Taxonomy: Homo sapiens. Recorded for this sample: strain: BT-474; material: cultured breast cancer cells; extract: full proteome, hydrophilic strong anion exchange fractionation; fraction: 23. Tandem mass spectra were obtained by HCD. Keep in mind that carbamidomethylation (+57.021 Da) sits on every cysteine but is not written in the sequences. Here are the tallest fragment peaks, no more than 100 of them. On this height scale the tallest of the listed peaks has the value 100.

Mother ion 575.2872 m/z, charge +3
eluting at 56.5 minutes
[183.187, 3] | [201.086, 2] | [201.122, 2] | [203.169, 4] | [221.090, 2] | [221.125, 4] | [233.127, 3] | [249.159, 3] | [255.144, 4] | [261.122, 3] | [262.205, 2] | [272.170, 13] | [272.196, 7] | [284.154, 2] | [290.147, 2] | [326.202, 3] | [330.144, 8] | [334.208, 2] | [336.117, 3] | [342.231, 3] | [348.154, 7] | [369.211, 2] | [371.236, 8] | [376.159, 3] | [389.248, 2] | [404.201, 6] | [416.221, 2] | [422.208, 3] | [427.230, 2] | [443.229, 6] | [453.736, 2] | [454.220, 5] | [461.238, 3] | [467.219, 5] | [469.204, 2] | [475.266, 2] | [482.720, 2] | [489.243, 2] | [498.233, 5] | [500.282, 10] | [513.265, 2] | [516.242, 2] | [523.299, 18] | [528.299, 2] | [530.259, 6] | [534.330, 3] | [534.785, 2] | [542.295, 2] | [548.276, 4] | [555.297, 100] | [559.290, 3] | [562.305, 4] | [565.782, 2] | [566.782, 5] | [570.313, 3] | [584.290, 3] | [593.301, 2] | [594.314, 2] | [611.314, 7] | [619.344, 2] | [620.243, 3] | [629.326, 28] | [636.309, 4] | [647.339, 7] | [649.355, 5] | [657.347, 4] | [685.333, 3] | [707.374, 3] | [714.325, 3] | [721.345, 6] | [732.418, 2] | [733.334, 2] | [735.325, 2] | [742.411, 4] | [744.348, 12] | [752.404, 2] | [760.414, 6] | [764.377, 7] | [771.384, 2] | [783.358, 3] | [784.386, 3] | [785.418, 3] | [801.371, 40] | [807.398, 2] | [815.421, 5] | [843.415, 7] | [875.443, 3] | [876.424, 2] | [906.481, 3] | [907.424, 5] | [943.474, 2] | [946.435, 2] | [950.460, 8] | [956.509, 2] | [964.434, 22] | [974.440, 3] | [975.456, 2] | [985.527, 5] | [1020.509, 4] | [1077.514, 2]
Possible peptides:
  PYSISVLYGDEEVPR (0.99)
Modified residues: none
Molecular formula: C78H118N18O26
Calculated monoisotopic mass: 1722.8465 Da
Cleavages seen: 12 of 14
Neutral mass: 1722.840 Da
Annotation:
| m/z | ion |
|---|---|
| 272.170 | y2 +PR |
| 371.236 | y3 +V |
| 500.282 | y4 +E |
| 629.326 | y5 +E |
| 744.348 | y6 +D |
| 801.371 | y7 +G |
| 964.434 | y8 +Y |
| 482.720 | y8(2+) |
| 1077.514 | y9 +L |
| 261.122 | b2 +PY |
| 348.154 | b3 +S |
| 461.238 | b4 +I |
| 548.276 | b5 +S |
| 647.339 | b6 +V |
| 760.414 | b7 +L |
| 255.144 | y2-NH3 |
| 611.314 | y5-H2O |
| 783.358 | y7-H2O |
| 946.435 | y8-H2O |
| 330.144 | b3-H2O |
| 443.229 | b4-H2O |
| 530.259 | b5-H2O |
| 742.411 | b7-H2O |
| 233.127 | a2 |
| 619.344 | a6 |
| 336.117 | internal YGD |